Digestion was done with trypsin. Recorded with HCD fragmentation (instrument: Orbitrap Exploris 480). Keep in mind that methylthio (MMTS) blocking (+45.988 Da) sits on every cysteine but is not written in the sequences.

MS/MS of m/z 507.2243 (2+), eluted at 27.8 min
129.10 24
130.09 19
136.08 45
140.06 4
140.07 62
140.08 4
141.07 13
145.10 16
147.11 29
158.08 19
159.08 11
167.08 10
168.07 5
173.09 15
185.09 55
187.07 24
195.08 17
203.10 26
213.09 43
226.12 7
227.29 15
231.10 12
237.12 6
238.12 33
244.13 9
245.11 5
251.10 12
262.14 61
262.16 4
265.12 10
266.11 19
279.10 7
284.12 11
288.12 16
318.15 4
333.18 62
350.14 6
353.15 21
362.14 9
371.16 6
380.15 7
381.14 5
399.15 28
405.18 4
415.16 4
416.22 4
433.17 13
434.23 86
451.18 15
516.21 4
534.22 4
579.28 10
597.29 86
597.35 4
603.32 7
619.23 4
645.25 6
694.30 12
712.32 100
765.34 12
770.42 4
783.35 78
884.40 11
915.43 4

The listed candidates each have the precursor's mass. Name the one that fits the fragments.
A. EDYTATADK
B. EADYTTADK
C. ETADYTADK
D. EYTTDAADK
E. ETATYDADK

Option C.

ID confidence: 0.99
Peak annotations: 129.10 y1-H2O+; 130.09 y1-NH3+; 136.08 imm(Y); 145.10 int TA-CO; 147.11 y1+; 159.08 int AD-CO; 173.09 int TA; 187.07 int AD; 203.10 a2+; 213.09 b2-H2O+; 231.10 b2+; 237.12 int YT-CO; 244.13 y2-H2O+; 245.11 y2-NH3+; 251.10 int DY-CO; 262.14 y2+; 265.12 int YT; 279.10 int DY; 284.12 b3-H2O+; 288.12 int TAD; 333.18 y3+; 350.14 int ADY; 362.14 int DYT-H2O; 380.15 int DYT; 399.15 b4-H2O+; 416.22 y4-H2O+; 434.23 y4+; 451.18 int TADY; 579.28 y5-H2O+; 597.29 y5+; 694.30 y6-H2O+; 712.32 y6+; 765.34 y7-H2O+; 783.35 y7+; 884.40 y8+